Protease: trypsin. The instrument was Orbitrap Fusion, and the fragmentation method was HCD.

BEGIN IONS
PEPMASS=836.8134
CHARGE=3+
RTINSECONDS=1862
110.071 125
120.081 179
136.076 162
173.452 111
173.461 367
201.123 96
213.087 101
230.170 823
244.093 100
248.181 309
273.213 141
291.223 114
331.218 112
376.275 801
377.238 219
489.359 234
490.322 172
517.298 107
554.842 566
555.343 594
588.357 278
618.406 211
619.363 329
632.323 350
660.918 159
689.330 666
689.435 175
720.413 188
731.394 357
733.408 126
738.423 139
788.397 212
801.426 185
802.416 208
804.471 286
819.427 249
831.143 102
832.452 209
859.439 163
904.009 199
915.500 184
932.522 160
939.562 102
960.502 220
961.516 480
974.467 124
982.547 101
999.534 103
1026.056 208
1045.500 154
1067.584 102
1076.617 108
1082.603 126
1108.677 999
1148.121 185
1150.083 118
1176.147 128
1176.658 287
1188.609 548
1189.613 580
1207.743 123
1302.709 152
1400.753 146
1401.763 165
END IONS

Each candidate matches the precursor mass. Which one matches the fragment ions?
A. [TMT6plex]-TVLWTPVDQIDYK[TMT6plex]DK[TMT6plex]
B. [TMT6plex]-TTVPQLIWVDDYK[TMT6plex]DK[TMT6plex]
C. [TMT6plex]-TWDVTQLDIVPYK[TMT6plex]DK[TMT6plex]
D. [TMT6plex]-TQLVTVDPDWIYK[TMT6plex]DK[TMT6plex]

C, i.e. [TMT6plex]-TWDVTQLDIVPYK[TMT6plex]DK[TMT6plex]. Per candidate, the matched b and y ions number 2 for A, 2 for B, 12 for C and 2 for D.

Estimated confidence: 99%
Ions assigned: 136.076 (immonium Y), 230.170 (tag ion), 331.218 (b_1+), 376.275 (y_1+), 517.298 (b_2+), 554.842 (y_5++), 555.343 (y_5++ iso1), 632.323 (b_3+), 660.918 (y_7++), 731.394 (b_4+), 733.408 (int. PYK[TMT6plex]D), 831.143 (prec-NH3+++), 960.502 (b_6+), 1108.677 (y_5+), 1188.609 (b_8+), 1189.613 (b_8+ iso1), 1207.743 (y_6+), 1400.753 (b_10+), 1401.763 (b_10+ iso1)